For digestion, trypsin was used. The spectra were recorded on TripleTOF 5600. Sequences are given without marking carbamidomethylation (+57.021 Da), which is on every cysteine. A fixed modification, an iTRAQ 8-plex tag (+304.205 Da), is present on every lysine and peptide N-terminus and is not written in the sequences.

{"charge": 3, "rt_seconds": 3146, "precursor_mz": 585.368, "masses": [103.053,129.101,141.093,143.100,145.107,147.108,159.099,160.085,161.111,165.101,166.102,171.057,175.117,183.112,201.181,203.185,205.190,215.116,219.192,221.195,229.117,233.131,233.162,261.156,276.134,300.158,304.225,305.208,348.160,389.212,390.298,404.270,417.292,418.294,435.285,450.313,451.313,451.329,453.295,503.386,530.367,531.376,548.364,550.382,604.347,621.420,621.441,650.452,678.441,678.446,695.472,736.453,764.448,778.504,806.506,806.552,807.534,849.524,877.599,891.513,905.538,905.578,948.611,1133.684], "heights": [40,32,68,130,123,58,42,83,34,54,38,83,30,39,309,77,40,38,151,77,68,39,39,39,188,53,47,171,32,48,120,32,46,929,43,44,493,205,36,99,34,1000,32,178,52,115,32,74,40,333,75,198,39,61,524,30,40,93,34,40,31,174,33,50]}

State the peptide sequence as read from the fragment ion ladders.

A neutral mass of 1753.082 Da follows from the precursor at m/z 585.368 with charge 3+.

Take water plus a proton (19.018) as the start and read the y series from the C-terminus:
y1 451.313: +432.295 = K(+304.21)
y2 550.382: +99.069 = V
y3 621.420: +71.038 = A
y4 736.453: +115.033 = D
y5 849.524: +113.071 = L/I
y6 948.611: +99.087 = V
Delta (MH+ - last y): 805.48 = a gap, left open

b-ion series, N-terminus onward, starting at 1.007 (a proton):
b1 418.294: +417.287 = L/I with the terminal +304.21
b2 531.376: +113.082 = L/I
b3 678.446: +147.070 = F
b4 806.506: +128.060 = Q
b5 905.578: +99.072 = V
b7 1133.684: +228.106 = perhaps D + L/I, or E + V, or M + P (order unknown)
MH+ less water exceeds the last b ion by 602.39, corresponding to a gap, left open

Peptide: LIFQVLDAVK | calculated mass: 1753.096 Da. The mass differences alone cannot distinguish L from I.

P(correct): 99%
Assigned peaks: 451.31 = y1, 550.38 = y2, 621.42 = y3, 736.45 = y4, 849.52 = y5, 948.61 = y6, 418.29 = b1, 531.38 = b2, 678.45 = b3, 806.51 = b4, 905.58 = b5, 1133.68 = b7, 390.30 = a1, 503.39 = a2, 650.45 = a3, 778.50 = a4, 229.12 = internal LD, 233.16 = internal IF-CO, 261.16 = internal IF, 276.13 = internal FQ, 305.21 = intact tag